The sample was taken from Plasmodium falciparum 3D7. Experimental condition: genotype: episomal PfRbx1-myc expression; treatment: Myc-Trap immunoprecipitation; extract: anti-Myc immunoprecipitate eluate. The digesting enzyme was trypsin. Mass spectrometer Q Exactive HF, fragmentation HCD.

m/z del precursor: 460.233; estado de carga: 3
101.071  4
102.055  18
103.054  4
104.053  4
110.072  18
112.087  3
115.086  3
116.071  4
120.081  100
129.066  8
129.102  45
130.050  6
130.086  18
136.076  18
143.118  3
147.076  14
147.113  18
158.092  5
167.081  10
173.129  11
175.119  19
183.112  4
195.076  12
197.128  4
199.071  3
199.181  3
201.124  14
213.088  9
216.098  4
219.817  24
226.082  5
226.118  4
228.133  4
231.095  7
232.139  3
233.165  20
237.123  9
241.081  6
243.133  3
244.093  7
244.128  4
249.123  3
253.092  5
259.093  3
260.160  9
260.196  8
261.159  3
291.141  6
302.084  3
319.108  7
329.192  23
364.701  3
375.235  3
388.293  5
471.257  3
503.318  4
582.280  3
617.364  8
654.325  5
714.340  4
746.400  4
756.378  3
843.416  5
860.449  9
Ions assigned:
* 102.055 = a1
* 120.081 = immonium F
* 129.102 = y1-H2O
* 130.086 = y1-NH3
* 147.113 = y1
* 231.095 = a2
* 241.081 = b2-H2O
* 259.093 = b2
* 260.196 = y2
* 364.701 = y6-H2O²⁺
* 388.293 = y3
* 471.257 = NDKI internal
* 503.318 = y4
* 617.364 = y5
* 746.400 = y6
* 843.416 = y7-NH3
* 860.449 = y7
Peptide: EEFINENDKIK
Certainty: 99%
Modified residues: none | Molecular formula: C60H95N15O22 | Monoisotopic mass: 1377.6776 Da | Share of listed intensity explained: 43% | Bonds covered: 8 of 10 | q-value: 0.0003 | Protein match: Erythrocyte membrane-associated antigen (PF3D7_0703500, Q8IC35) | Location: 827-837 | Protein's organism: Plasmodium falciparum | Observed mass: 1377.677 Da | Order not shown by the fragments: F3-I4